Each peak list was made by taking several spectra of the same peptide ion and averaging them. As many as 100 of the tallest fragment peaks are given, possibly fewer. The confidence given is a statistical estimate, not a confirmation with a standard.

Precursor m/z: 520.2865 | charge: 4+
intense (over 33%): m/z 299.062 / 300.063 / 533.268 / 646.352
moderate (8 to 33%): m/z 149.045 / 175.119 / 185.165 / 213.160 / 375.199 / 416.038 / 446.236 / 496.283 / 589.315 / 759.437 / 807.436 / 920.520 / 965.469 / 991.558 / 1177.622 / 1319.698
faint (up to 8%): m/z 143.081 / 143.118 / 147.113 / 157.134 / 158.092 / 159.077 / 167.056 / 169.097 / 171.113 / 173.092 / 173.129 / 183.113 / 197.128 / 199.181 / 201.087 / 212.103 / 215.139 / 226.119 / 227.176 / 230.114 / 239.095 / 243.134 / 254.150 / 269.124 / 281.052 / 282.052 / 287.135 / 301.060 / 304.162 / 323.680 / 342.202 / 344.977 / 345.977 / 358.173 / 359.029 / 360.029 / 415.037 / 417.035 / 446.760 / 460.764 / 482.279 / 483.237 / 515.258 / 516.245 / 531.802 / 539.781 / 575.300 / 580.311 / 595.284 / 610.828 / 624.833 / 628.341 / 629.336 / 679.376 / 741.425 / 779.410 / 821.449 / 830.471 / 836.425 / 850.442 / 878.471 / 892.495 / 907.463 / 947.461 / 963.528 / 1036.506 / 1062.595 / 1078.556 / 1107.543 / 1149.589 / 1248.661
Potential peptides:
* VLESLHGALAADAALLSAAER 99%
Modified residues: none; Share of listed intensity explained: 63%; Protein match: Chaperone protein HscA (hscA, P0A6Z1); Taxon: Escherichia coli; Order taken from the database: V1-L2, S4-H6, G7-A8
Fragment matches: 143.081 -> int(AA); 158.092 -> y_1-NH3; 159.077 -> int(SA); 173.092 -> int(AE-CO); 175.119 -> y_1; 185.165 -> a_2; 199.181 -> int(LL-CO); 201.087 -> int(AE); 212.103 -> int(SAA-H2O); 213.160 -> b_2; 215.139 -> int(LE-CO); 227.176 -> int(LL); 230.114 -> int(SAA); 243.134 -> int(LE); 287.135 -> y_2-NH3; 304.162 -> y_2; 323.680 -> y_6^2; 342.202 -> b_3; 358.173 -> y_3-NH3; 375.199 -> y_3; 446.236 -> y_4; 460.764 -> b_9^2; 496.283 -> b_10^2; 515.258 -> y_5-H2O; 516.245 -> y_5-NH3; 531.802 -> b_11^2; 533.268 -> y_5; 580.311 -> b_12-H2O^2; 589.315 -> b_12^2; 624.833 -> b_13^2; 628.341 -> y_6-H2O; 629.336 -> y_6-H2O iso1; 646.352 -> y_6; 679.376 -> b_6; 741.425 -> y_7-H2O; 759.437 -> y_7; 807.436 -> b_8; 830.471 -> y_8; 920.520 -> b_9; 991.558 -> b_10; 1062.595 -> b_11; 1177.622 -> b_12; 1248.661 -> b_13; 1319.698 -> b_14

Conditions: Sample species: Escherichia coli. Acquired with HCD fragmentation.